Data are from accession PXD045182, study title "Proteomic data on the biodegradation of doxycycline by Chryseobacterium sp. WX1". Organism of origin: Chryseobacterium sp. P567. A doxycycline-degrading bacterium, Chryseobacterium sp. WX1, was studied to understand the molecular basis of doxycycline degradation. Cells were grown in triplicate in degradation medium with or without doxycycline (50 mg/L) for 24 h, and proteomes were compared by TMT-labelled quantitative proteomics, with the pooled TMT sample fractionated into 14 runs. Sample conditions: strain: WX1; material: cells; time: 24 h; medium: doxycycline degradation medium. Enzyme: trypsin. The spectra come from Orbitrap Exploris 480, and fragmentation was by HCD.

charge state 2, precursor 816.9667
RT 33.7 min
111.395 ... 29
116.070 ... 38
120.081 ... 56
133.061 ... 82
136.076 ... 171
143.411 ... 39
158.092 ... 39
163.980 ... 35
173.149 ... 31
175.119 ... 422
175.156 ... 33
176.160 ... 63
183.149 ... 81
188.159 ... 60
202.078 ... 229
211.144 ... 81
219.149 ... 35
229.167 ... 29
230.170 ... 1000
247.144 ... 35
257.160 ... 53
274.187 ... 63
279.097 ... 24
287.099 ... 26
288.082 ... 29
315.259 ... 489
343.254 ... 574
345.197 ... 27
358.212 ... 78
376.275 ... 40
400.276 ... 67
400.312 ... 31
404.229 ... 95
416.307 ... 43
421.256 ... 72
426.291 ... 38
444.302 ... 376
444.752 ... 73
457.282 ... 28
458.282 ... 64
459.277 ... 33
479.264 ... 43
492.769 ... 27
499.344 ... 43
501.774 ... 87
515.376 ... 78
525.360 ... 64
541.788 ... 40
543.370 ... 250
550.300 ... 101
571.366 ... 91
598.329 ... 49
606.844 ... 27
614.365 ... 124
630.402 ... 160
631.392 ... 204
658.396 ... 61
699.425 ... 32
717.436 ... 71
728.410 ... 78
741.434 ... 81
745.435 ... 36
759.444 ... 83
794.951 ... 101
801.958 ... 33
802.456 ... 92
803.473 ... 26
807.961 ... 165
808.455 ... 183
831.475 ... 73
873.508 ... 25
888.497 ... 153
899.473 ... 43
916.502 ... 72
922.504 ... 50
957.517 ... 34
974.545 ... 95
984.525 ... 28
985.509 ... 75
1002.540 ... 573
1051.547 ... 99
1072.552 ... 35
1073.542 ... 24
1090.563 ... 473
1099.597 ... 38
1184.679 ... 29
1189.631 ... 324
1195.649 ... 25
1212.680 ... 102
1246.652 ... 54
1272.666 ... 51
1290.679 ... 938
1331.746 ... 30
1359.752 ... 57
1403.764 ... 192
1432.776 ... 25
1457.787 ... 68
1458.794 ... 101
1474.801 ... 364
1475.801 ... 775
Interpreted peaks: 120.08 -> immonium F, 158.09 -> y1-NH3, 175.12 -> y1, 183.15 -> int. PL-CO, 211.14 -> int. PL, 219.15 -> int. FV-CO, 230.17 -> cleaved tag, 247.14 -> int. FV, 257.16 -> y2-NH3, 274.19 -> y2, 315.26 -> a1, 343.25 -> b1, 358.21 -> int. PLF, 404.23 -> y3-NH3, 416.31 -> a2, 421.26 -> y3, 426.29 -> b2-H2O, 444.30 -> b2, 457.28 -> int. PLFV, 515.38 -> a3, 525.36 -> b3-H2O, 543.37 -> b3, 614.37 -> y5-NH3, 630.40 -> b4, 631.39 -> y5, 699.43 -> b5-H2O, 717.44 -> b5, 728.41 -> y6-NH3, 745.44 -> y6, 802.46 -> y7, 807.96 -> prec-H2O++, 808.46 -> prec-NH3++, 831.48 -> b6, 888.50 -> b7, 899.47 -> y8-NH3, 916.50 -> y8, 974.55 -> a8, 984.53 -> b8-H2O, 985.51 -> b8-NH3, 1002.54 -> b8, 1072.55 -> y10-H2O, 1073.54 -> y10-NH3, 1090.56 -> y10, 1099.60 -> b9, 1184.68 -> a10, 1189.63 -> y11, 1195.65 -> b10-NH3, 1212.68 -> b10, 1272.67 -> y12-H2O, 1290.68 -> y12, 1331.75 -> a11, 1359.75 -> b11
Candidates, best first:
  [TMT6plex]-ITVSSNGNPLFVR - almost certain, 99%
Mods: a TMT 6/10/11-plex tag on the N-terminus | Elemental formula: C70[13C]4H122N19[15N]O21 | Error: -0.6 ppm | Explained intensity: 68% | Peptide ends: one end was not made by the enzyme